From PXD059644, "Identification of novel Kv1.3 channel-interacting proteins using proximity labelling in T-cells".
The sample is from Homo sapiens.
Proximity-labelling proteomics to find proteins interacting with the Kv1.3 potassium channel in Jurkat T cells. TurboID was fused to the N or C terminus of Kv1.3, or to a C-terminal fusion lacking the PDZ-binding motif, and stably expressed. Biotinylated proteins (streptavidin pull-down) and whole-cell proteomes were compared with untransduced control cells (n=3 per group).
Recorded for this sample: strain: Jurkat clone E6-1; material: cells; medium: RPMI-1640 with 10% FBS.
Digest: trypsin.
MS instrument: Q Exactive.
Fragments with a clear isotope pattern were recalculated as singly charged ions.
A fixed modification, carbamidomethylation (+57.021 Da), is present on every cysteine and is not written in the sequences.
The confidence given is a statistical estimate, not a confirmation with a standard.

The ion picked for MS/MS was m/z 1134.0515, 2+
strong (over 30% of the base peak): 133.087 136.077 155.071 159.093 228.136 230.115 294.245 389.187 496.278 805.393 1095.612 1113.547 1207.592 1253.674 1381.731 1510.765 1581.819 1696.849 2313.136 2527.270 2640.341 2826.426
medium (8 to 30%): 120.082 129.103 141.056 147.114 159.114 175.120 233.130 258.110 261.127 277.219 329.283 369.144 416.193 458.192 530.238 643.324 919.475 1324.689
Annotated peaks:
175.120  y1
230.115  int ASA
258.110  int AAD
369.144  b4-H2O
458.192  b5
1095.612  y9
1253.674  y11
1324.689  y12
1381.731  y13
1510.765  y14
1581.819  y15
1696.849  y16
Rank 1: EAADAIDAEGASAPLMELLHSR (0.90)
Formula: C95H155N27O35S
Species: Homo sapiens
Measured neutral mass: 2266.088 Da
Order not fixed by the main ion series: E1-A5, S12-A13, P14-S21